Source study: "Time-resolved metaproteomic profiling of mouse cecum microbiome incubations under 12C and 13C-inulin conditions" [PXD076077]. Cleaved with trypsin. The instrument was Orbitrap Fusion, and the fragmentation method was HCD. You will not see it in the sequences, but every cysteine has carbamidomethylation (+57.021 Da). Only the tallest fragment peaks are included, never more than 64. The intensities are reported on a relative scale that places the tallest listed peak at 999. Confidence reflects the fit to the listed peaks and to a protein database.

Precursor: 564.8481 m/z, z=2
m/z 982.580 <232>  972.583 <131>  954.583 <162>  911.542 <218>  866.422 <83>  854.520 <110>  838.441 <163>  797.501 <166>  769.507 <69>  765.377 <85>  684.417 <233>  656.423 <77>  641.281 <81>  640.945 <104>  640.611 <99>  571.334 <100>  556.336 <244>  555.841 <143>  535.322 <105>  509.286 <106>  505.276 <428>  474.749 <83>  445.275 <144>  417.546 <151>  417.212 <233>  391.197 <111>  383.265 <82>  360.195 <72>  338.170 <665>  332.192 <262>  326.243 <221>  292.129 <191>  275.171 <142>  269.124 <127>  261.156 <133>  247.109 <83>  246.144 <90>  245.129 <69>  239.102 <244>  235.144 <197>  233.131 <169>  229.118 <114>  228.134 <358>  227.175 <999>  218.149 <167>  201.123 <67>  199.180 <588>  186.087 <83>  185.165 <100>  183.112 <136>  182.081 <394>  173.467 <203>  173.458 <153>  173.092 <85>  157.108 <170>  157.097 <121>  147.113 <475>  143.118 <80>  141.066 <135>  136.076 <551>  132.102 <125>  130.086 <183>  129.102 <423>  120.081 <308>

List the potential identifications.
* RPFVAILGGAK [99%]

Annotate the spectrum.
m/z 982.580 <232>[b10]  972.583 <131>[y10]  954.583 <162>[a10]  911.542 <218>[b9]  866.422 <83>[?]  854.520 <110>[b8]  838.441 <163>[?]  797.501 <166>[b7]  769.507 <69>[a7]  765.377 <85>[?]  684.417 <233>[b6]  656.423 <77>[a6]  641.281 <81>[?]  640.945 <104>[?]  640.611 <99>[?]  571.334 <100>[b5]  556.336 <244>[parent-NH3^2]  555.841 <143>[parent-H2O^2]  535.322 <105>[?]  509.286 <106>[?]  505.276 <428>[?]  474.749 <83>[?]  445.275 <144>[y5]  417.546 <151>[?]  417.212 <233>[?]  391.197 <111>[?]  383.265 <82>[?]  360.195 <72>[?]  338.170 <665>[?]  332.192 <262>[y4]  326.243 <221>[?]  292.129 <191>[?]  275.171 <142>[y3]  269.124 <127>[?]  261.156 <133>[?]  247.109 <83>[?]  246.144 <90>[?]  245.129 <69>[?]  239.102 <244>[?]  235.144 <197>[?]  233.131 <169>[?]  229.118 <114>[?]  228.134 <358>[internal-LGG]  227.175 <999>[?]  218.149 <167>[y2]  201.123 <67>[y2-NH3]  199.180 <588>[?]  186.087 <83>[internal-GGA]  185.165 <100>[?]  183.112 <136>[?]  182.081 <394>[?]  173.467 <203>[?]  173.458 <153>[?]  173.092 <85>[?]  157.108 <170>[?]  157.097 <121>[?]  147.113 <475>[y1]  143.118 <80>[?]  141.066 <135>[?]  136.076 <551>[?]  132.102 <125>[?]  130.086 <183>[y1-NH3]  129.102 <423>[y1-H2O]  120.081 <308>[F immonium]

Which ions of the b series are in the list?
b5, b6, b7, b8, b9 and b10.

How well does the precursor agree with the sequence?
Referenced to the computed m/z of 564.8480, the error is +0.1 ppm.